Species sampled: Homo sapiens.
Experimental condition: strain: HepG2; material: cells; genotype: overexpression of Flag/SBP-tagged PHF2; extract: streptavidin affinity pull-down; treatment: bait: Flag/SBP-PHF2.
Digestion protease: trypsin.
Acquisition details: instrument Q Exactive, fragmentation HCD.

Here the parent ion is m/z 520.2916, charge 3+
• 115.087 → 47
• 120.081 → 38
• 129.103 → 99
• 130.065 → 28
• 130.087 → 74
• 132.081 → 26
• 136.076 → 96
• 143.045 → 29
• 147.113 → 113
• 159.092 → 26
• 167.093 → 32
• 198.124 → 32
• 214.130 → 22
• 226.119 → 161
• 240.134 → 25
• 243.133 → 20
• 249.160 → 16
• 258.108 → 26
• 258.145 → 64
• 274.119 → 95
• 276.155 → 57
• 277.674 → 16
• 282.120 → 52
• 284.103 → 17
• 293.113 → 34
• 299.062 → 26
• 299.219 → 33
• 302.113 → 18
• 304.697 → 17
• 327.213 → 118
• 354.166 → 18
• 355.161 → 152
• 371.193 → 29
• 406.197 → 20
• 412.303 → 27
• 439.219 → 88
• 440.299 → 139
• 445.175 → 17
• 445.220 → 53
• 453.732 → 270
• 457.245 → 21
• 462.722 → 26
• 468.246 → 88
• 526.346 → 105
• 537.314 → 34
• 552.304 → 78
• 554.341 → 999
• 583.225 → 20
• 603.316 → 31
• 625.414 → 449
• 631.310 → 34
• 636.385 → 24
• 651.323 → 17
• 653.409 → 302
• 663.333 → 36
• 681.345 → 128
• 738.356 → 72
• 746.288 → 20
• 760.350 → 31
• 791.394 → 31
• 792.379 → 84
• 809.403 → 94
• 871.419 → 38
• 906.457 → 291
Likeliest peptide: [+57.0215]-RILNVPQELYEK, 0.90
Formula: C70H115N19O21
Mass error: +0.9 ppm
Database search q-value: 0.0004
Protein: Acetyl-CoA carboxylase 1 (ACACA, Q13085)
Taxon: Homo sapiens
Assigned peaks: y_1 at 147.11, y_2 at 276.16, y_3 at 439.22, y_4 at 552.30, y_5 at 681.35, y_6 at 809.40, y_7 at 906.46, y_7++ at 453.73, b_1 at 214.13, b_2 at 327.21, b_3 at 440.30, b_4 at 554.34, b_4++ at 277.67, b_5 at 653.41, y_1-H2O at 129.10, y_1-NH3 at 130.09, y_2-H2O at 258.15, y_5-H2O at 663.33, y_6-H2O at 791.39, y_6-NH3 at 792.38, y_7-NH3++ at 445.22, b_4-NH3 at 537.31, b_5-NH3 at 636.39, a_2 at 299.22, a_3 at 412.30, a_4 at 526.35, a_5 at 625.41, int PQ-CO at 198.12, int PQ at 226.12, int EL at 243.13, int QE at 258.11, int YE at 293.11, int PQE at 355.16, int QEL at 371.19, int ELY at 406.20, int PQEL at 468.25, int PQELY at 631.31, int PQELYE at 760.35, Imm-Y at 136.08